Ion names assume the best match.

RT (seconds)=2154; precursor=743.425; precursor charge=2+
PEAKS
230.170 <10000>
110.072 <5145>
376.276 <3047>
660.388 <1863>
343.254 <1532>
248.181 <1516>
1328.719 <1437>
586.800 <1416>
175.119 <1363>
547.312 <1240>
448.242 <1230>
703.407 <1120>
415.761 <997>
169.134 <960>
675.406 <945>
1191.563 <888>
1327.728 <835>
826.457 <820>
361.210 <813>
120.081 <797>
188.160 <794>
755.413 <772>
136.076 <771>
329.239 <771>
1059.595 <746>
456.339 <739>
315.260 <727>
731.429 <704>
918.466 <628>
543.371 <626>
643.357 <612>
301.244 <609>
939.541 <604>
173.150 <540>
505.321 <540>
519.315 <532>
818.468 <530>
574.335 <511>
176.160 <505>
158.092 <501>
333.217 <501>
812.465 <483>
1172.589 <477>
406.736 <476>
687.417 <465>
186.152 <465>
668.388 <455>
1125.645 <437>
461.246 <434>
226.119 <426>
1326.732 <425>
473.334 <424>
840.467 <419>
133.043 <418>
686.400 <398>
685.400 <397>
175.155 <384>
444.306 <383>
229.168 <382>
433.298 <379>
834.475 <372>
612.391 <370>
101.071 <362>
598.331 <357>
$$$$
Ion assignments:
376.276,y1
505.321,y2
668.388,y3
755.413,y4
826.457,y5
939.541,y6
1125.645,y8
361.210,b1
448.242,b2
547.312,b3
660.388,b4
731.429,b5
818.468,b6
333.217,a1
519.315,a3
136.076,immonium Y
230.170,cleaved tag
First choice: (tmt)-MSVLASYEK(tmt) 99%
Modified residues: a TMT 6/10/11-plex tag on the N-terminus and a TMT 6/10/11-plex tag on K9
Formula: C61[13C]8H114N12[15N]2O19S
Calculated mass: 1484.8314 Da
Explained intensity: 41%
Cleavages seen: 8 of 8
Measured neutral mass: 1484.835 Da

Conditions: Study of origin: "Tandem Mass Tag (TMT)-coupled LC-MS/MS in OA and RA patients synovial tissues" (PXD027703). Sample organism: Homo sapiens. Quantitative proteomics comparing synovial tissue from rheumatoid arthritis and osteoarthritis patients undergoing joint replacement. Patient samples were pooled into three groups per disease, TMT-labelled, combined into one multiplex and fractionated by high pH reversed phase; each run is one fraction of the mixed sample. Sample conditions: run type: fraction series; material: synovial tissue; mixed groups: rheumatoid arthritis pools and osteoarthritis pools; extract: high pH reversed-phase peptide fraction. The enzyme used for digestion was trypsin. Acquisition details: instrument Q Exactive, fragmentation HCD.